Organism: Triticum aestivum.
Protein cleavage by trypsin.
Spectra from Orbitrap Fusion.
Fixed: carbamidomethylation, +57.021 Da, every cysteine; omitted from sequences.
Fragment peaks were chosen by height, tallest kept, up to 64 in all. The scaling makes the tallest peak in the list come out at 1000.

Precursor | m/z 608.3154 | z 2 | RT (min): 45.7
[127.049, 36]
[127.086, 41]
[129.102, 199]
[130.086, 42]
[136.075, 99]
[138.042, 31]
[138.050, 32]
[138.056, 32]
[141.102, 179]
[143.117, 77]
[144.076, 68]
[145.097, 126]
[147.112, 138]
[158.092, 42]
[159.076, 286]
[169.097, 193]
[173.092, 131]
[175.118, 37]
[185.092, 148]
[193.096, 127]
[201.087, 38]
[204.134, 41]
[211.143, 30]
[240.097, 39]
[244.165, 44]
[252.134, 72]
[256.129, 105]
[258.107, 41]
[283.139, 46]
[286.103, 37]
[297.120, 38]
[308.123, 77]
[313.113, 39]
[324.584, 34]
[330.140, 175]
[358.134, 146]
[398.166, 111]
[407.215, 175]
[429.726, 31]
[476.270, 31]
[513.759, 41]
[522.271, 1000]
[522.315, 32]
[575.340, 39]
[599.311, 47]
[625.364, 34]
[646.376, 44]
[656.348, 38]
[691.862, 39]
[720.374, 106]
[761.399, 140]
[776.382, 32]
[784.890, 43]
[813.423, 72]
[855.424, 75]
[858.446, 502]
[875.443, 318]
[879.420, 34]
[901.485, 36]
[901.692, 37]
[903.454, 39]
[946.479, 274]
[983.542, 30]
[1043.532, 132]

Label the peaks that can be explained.
129.102 y1-H2O, 130.086 y1-NH3, 145.097 a2, 147.112 y1, 173.092 b2, 252.134 b3-H2O, 283.139 internal PAN, 398.166 internal PAND, 476.270 y4, 513.759 y10-NH3^2, 522.271 y10^2, 575.340 y5, 599.311 parent-H2O^2, 646.376 y6, 761.399 y7, 875.443 y8, 946.479 y9, 1043.532 y10

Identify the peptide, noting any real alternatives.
{"ATPANDAVETVK": "near certain, 99%"}

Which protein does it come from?
Uncharacterized protein (LOC100125679, A0A3B6CBN7), residues 54 to 65 (not unique: other genes encoding it, 3).

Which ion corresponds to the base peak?
At m/z 522.271 the ion is y10^2, which denotes the last 10 residues (PANDAVETVK), charge 2+.